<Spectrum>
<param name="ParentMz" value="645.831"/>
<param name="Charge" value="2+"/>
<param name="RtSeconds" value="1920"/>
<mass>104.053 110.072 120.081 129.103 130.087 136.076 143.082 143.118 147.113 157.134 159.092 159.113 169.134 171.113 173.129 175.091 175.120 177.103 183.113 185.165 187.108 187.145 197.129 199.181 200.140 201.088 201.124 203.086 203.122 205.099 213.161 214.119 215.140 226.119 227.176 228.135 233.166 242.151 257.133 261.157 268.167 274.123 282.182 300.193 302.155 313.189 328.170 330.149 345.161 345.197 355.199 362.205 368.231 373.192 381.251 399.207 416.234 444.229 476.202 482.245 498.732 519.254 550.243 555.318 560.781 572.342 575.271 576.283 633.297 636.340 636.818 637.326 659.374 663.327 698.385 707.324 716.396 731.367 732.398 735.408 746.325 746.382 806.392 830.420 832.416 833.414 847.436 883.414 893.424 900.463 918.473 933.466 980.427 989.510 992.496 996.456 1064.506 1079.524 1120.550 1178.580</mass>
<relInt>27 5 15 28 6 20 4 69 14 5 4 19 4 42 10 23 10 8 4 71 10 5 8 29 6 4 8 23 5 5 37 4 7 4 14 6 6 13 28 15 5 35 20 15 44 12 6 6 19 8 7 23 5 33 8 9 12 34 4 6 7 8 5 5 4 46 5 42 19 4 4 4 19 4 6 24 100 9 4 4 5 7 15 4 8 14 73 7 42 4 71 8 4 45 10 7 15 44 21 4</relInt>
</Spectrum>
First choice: AVMAAMGSPLTNK
Assignment confidence: 99%
Modified residues: none
Bonds covered: 10 of 12
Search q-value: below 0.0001
Observed mass: 1289.647 Da
Peak identities: 104.05 is immonium M, 129.10 is y1-H2O, 130.09 is y1-NH3, 143.08 is int AA, 143.12 is a2, 147.11 is y1, 171.11 is b2, 175.09 is int MA-CO, 187.15 is int LT-CO, 197.13 is int LT-H2O, 203.09 is int MA, 215.14 is int LT, 261.16 is y2, 274.12 is int MAA, 302.16 is b3, 345.20 is a4, 355.20 is int GSPL, 362.21 is y3, 373.19 is b4, 416.23 is a5, 444.23 is b5, 555.32 is y5-NH3, 560.78 is y11(2+), 572.34 is y5, 575.27 is b6, 637.33 is precursor-NH3(2+), 659.37 is y6, 698.39 is y7-H2O, 716.40 is y7, 847.44 is y8, 900.46 is y9-H2O, 918.47 is y9, 989.51 is y10, 1120.55 is y11

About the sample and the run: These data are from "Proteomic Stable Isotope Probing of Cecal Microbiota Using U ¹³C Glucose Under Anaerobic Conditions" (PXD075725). Experimental condition: organism: mouse cecal microbiota; treatment: 100% U-13C glucose labelling; medium: deoxygenated M9 medium with 0.3 g/L sodium thioglycolate; setting: anaerobic incubation. Digestion: trypsin. The instrument was Orbitrap Fusion Lumos, and the fragmentation method was HCD.